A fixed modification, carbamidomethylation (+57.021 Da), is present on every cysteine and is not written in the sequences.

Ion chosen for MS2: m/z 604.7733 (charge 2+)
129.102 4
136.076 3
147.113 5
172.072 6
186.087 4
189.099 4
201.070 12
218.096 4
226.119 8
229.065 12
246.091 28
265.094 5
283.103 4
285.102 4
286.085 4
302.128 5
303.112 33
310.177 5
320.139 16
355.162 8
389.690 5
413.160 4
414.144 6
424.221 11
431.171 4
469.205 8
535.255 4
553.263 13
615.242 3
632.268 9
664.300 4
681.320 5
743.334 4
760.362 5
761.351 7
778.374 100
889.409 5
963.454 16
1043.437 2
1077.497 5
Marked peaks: 147.113 = y1, 310.177 = y2, 424.221 = y3, 553.263 = y4, 681.320 = y5, 778.374 = y6, 389.690 = y6^2+, 963.454 = y8, 1077.497 = y9, 246.091 = b2, 303.112 = b3, 431.171 = b4, 129.102 = y1-H2O, 535.255 = y4-H2O, 664.300 = y5-NH3, 760.362 = y6-H2O, 761.351 = y6-NH3, 889.409 = y7-NH3, 229.065 = b2-NH3, 285.102 = b3-H2O, 286.085 = b3-NH3, 413.160 = b4-H2O, 414.144 = b4-NH3, 218.096 = a2, 172.072 = int NG, 186.087 = int GQ, 226.119 = int QP, 355.162 = int PQE, 469.205 = int PQEN, 632.268 = int PQENY, 136.076 = immonium Y
Peptide call: MNGQPQENYK
How sure: near certain
Competing matches: none found
Elemental formula: C50H77N15O18S; Bonds covered: 9 of 9; Stretches of unproven order: none

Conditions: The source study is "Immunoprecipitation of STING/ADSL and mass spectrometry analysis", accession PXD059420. The biological source of the sample is Homo sapiens. Sample details: strain: BT-549; material: cells; genotype: Flag-STING expression; treatment: anti-Flag immunoprecipitation. Proteolytic enzyme: trypsin. Spectra were acquired by HCD fragmentation; the instrument was LTQ Orbitrap Elite.